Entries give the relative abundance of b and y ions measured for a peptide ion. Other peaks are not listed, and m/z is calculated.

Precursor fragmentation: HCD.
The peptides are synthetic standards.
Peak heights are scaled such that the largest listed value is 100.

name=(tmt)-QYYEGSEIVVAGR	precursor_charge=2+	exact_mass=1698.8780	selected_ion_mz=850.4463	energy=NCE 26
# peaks
175.119	34 y1
232.140	11 y2
303.178	21 y3
358.229	100 b1
402.246	12 y4
501.314	11 y5
521.292	49 b2
614.398	30 y6
684.355	26 b3
813.398	58 b4
870.419	12 b5
887.495	68 y9
1016.537	26 y10
1086.494	54 b7
1179.600	44 y11
1199.578	31 b8
1298.647	33 b9
1342.664	70 y12
1525.774	11 b12

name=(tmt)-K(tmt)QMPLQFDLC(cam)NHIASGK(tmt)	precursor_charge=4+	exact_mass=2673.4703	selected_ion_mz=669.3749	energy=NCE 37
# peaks
294.218	6 b1^2
358.247	20 b2^2
376.276	10 y1
421.258	1 y6^2
423.767	35 b3^2
433.297	15 y2
472.294	7 b4^2
520.329	32 y3
528.836	29 b5^2
587.428	6 b1
591.366	82 y4
592.865	43 b6^2
657.683	2 b12^3
666.399	10 b7^2
704.450	23 y5
715.487	6 b2
723.913	100 b8^2
780.455	16 b9^2
841.509	3 y6
846.527	15 b3
860.470	6 b10^2
917.491	6 b11^2
955.552	2 y7
1056.664	5 b5
1115.583	1 y8
1184.723	4 b6
1331.791	1 b7
1446.818	3 b8

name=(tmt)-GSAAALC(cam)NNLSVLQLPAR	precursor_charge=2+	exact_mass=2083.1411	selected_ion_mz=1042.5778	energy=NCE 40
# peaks
175.119	41 y1
246.156	4 y2
287.192	24 b1
343.209	49 y3
374.224	49 b2
445.261	69 b3
456.293	19 y4
516.298	94 b4
584.352	12 y5
587.335	100 b5
697.436	16 y6
700.419	61 b6
796.504	9 y7
860.450	28 b7
883.536	26 y8
974.493	18 b8
996.620	15 y9
1088.536	31 b9
1110.663	13 y10
1201.620	12 b10
1224.706	17 y11
1288.652	12 b11
1384.737	34 y12
1387.720	6 b12
1497.821	23 y13
1500.804	6 b13
1568.858	20 y14
1628.863	3 b14
1639.895	12 y15
1710.932	7 y16
1797.964	6 y17

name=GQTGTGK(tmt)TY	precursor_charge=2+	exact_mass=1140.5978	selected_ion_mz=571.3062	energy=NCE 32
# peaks
182.081	7 y1
186.087	50 b2
283.129	15 y2
287.135	15 b3
344.156	2 b4
399.732	6 y5^2
428.242	3 y6^2
445.204	2 b5
478.766	11 y7^2
640.387	16 y3
697.408	77 y4
798.456	42 y5
855.477	100 y6
859.484	7 b7
956.525	93 y7

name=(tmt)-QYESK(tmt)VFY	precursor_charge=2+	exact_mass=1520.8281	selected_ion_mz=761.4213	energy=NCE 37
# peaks
182.081	3 y1
329.150	3 y2
358.229	93 b1
521.292	38 b2
547.816	100 b5^2
597.350	70 b6^2
650.335	68 b3
670.884	44 b7^2
737.367	47 b4
785.476	17 y4
872.508	47 y5
1001.551	35 y6
1164.614	50 y7
1193.693	5 b6

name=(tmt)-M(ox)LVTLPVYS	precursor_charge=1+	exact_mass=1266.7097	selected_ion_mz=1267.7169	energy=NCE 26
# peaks
377.206	3 b1
465.234	4 y4
490.290	6 b2
578.318	1 y5
589.358	22 b3
690.406	32 b4
803.490	100 b5
900.543	2 b6
999.611	16 b7
1162.674	14 b8

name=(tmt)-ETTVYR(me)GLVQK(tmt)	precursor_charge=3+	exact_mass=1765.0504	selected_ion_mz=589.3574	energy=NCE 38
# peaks
252.671	6 y2^2
302.205	10 y3^2
359.213	42 b1
376.276	71 y1
460.260	18 b2
472.316	3 y6^2
497.282	20 b6^2
504.334	100 y2
525.793	7 b7^2
553.848	6 y7^2
561.308	50 b3
582.335	11 b8^2
603.403	80 y3
631.869	10 b9^2
653.906	19 y9^2
660.377	88 b4
695.898	21 b10^2
704.430	63 y10^2
716.487	19 y4
773.508	70 y5
823.440	44 b5
1262.731	3 b9

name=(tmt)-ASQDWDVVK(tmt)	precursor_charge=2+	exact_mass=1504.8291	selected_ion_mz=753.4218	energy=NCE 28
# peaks
301.207	37 b1
376.276	76 y1
388.239	17 b2
475.344	34 y2
516.298	15 b3
574.413	79 y3
631.325	100 b4
689.440	21 y4
817.404	9 b5
875.519	55 y5
932.431	58 b6
990.546	9 y6
1031.500	18 b7
1118.604	4 y7
1130.568	19 b8
1205.636	11 y8